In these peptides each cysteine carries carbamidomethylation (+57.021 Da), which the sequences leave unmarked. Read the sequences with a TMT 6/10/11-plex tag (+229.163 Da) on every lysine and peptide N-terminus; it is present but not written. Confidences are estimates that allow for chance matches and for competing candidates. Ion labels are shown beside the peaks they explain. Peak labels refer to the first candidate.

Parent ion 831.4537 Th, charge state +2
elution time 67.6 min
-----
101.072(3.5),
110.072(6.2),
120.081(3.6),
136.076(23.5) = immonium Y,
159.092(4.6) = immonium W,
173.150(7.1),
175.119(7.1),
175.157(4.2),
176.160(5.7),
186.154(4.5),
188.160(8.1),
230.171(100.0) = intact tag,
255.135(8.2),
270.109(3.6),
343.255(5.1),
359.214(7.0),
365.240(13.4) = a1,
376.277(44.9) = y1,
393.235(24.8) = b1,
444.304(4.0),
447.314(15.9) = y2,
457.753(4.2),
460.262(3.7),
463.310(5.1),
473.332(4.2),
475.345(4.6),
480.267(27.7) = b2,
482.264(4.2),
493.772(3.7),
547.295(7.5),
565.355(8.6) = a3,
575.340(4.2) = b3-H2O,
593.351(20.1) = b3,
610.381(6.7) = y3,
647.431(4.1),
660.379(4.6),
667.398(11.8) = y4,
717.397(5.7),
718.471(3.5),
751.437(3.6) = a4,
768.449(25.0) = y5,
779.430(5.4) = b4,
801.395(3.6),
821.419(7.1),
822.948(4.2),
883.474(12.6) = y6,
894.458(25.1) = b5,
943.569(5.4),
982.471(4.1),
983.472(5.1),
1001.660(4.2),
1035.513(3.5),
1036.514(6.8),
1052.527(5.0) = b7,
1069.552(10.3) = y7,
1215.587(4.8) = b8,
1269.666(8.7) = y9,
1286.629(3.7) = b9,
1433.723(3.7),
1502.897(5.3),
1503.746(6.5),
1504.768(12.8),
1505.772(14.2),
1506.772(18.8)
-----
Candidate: YSLWDTGYAK [high, 99%]
Elemental formula: C73[13C]8H118N14[15N]2O21; Monoisotopic mass: 1660.8867 Da; Error: +3.7 ppm; Bond coverage: 9 of 9; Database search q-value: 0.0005

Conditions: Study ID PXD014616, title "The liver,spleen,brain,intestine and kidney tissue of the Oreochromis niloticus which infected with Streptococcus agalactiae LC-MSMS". The biological source of the sample is Oreochromis niloticus niloticus. Conditions of this sample: fraction: 5. Proteolysis: trypsin. Acquisition: HCD on Q Exactive.